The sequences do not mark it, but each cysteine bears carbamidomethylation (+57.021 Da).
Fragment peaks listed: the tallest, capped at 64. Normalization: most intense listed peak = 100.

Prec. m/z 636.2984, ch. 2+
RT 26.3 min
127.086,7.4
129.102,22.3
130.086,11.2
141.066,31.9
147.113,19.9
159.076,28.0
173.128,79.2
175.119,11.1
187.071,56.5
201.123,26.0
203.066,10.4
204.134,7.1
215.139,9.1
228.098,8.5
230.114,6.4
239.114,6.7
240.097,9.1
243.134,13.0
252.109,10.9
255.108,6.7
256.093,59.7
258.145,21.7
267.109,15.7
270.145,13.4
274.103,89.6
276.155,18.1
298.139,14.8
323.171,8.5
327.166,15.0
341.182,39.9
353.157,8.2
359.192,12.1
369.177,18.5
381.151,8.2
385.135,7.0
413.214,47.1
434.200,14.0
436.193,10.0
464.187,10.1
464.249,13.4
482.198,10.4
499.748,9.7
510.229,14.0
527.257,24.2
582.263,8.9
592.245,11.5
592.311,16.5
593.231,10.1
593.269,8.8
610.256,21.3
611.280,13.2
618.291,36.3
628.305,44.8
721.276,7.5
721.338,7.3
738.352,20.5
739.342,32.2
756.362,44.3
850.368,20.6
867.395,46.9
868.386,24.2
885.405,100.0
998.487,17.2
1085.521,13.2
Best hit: ADSLEQTNHEK
Probability: 99%
Modifications: none | Error: +2.6 ppm | Matched intensity: 73% | Cleavages seen: 9 of 10 | Species: Homo sapiens | Neutral mass: 1270.582 Da
Marked peaks: 147.113 y1, 276.155 y2, 413.214 y3, 527.257 y4, 628.305 y5, 756.362 y6, 885.405 y7, 998.487 y8, 499.748 y8²⁺, 1085.521 y9, 187.071 b2, 274.103 b3, 129.102 y1-H2O, 130.086 y1-NH3, 258.145 y2-H2O, 510.229 y4-NH3, 611.280 y5-NH3, 738.352 y6-H2O, 739.342 y6-NH3, 867.395 y7-H2O, 868.386 y7-NH3, 434.200 y7-H2O²⁺, 256.093 b3-H2O, 369.177 b4-H2O, 159.076 a2, 173.128 internal-SL-CO, 201.123 internal-SL, 203.066 internal-DS, 215.139 internal-LE-CO, 230.114 internal-QT, 239.114 internal-HE-CO, 243.134 internal-LE, 252.109 internal-NH, 267.109 internal-HE, 353.157 internal-TNH, 381.151 internal-NHE, 482.198 internal-TNHE

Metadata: The material is from Homo sapiens. Conditions of this sample: clinical group: histologically normal; time: fetal; material: brain; extract: basic reversed-phase peptide fractionation; method: basic reversed-phase fractionation, LTQ Orbitrap Elite; fraction: 19. Spectra were acquired by HCD fragmentation.